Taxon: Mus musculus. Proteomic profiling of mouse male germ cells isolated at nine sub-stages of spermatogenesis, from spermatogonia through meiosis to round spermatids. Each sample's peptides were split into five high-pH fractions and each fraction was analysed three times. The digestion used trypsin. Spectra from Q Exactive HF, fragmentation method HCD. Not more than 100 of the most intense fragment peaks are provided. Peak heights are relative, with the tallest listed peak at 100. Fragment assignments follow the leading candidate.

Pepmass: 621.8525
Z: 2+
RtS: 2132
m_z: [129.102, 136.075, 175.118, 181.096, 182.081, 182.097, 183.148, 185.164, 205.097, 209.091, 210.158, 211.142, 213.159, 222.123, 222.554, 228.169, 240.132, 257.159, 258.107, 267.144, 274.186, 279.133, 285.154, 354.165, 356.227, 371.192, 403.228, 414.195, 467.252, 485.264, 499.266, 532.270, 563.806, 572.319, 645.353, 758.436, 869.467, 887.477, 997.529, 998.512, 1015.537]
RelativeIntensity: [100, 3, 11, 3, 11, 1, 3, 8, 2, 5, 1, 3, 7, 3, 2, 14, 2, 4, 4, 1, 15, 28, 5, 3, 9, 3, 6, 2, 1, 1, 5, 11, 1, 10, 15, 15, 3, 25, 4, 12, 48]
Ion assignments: y1 175.118 | b2-18 210.158 | b2-17 211.142 | b2 228.169 | y2-17 257.159 | int(QE) 258.107 | y2 274.186 | b3 356.227 | int(QEL) 371.192 | y3 403.228 | b4 485.264 | y8-18^2 499.266 | y4 532.270 | y9-17^2 563.806 | y9^2 572.319 | y5 645.353 | y6 758.436 | y7-18 869.467 | y7 887.477 | y8-18 997.529 | y8-17 998.512 | y8 1015.537
Top hit: VKQELLEEVR (prob. 99%)
Modified residues: none
Formula: C54H95N15O18
Error: -6.0 ppm
Intensity explained: 54%
Bond coverage: 9 of 9
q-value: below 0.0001
From protein: Vasodilator-stimulated phosphoprotein (Vasp, P70460)
Location: 342-351
Organism: Mus musculus
Residues the ladder does not order: none